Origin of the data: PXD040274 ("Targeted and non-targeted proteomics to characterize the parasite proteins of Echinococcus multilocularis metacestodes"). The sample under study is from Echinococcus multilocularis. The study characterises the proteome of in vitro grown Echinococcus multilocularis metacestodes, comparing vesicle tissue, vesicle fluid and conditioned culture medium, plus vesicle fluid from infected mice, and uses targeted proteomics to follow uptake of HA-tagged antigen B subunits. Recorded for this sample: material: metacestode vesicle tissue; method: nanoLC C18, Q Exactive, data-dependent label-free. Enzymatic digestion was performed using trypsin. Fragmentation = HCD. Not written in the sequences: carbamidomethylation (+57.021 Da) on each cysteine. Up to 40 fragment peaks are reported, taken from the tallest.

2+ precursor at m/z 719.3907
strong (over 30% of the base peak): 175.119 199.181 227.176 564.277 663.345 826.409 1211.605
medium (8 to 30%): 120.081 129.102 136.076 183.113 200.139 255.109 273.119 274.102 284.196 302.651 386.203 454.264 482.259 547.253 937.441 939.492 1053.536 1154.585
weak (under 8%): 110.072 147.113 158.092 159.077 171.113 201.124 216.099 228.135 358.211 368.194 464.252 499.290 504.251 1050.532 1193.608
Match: IIGTNIYVPYER - secure, 99%
Theoretical neutral mass: 1436.7664 Da; Precursor error: +0.3 ppm; Matched intensity: 81%; Backbone bonds with an ion: 8 of 11; Neutral mass: 1436.767 Da; Stretches of unproven order: P9-E11
Matched peaks:
ion	m/z
imm(Y)	136.076
y1-NH3	158.092
internal GT	159.077
internal IG	171.113
y1	175.119
a2	199.181
internal NI-CO	200.139
internal TN	216.099
b2	227.176
internal NI	228.135
internal GTN-H2O	255.109
internal GTN	273.119
b3	284.196
internal IGTN	386.203
b5-NH3	482.259
b5	499.290
y4-NH3	547.253
y4	564.277
y5	663.345
y6	826.409
y7	939.492
y8	1053.536
y9	1154.585
y10	1211.605